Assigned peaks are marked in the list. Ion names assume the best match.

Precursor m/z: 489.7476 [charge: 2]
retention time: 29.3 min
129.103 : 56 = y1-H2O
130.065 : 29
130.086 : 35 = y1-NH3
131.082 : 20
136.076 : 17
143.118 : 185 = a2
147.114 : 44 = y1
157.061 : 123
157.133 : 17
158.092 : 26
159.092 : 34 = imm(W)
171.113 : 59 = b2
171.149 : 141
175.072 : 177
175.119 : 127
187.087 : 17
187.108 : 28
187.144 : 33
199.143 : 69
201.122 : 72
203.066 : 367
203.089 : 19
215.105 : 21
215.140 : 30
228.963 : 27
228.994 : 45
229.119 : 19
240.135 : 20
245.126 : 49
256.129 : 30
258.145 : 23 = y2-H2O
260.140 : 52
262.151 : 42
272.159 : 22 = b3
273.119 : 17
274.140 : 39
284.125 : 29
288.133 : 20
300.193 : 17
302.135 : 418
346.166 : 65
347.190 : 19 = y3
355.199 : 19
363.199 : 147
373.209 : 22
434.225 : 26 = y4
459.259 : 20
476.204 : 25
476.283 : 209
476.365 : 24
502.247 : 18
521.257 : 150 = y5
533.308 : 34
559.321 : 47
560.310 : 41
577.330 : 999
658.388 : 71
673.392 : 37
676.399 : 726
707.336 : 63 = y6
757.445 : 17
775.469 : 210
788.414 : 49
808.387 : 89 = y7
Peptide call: GLTWSSAEK
Match confidence: 90%
Competing matches: -
Modified residues: none
Chemical formula: C43H67N11O15
Monoisotopic mass: 977.4818 Da
Precursor error: -1.2 ppm
Matched intensity: 14%
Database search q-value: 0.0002
Observed mass: 977.481 Da
Residues the ladder does not order: G1-L2, A7-E8
Probable second peptide in the scan: SDVVTLTSR/2 at m/z 489.27, with 175.119 y1 | 203.066 b2 | 262.151 y2 | 302.135 b3 | 363.199 y3 | 476.283 y4 | 502.247 b5 | 577.330 y5 | 676.399 y6 | 775.469 y7

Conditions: The sample: organism: Metallosphaera javensis; material: whole cells; treatment: none (host monoculture). Protein cleavage by trypsin. Fragment spectra were generated by HCD and measured on Orbitrap Exploris 480.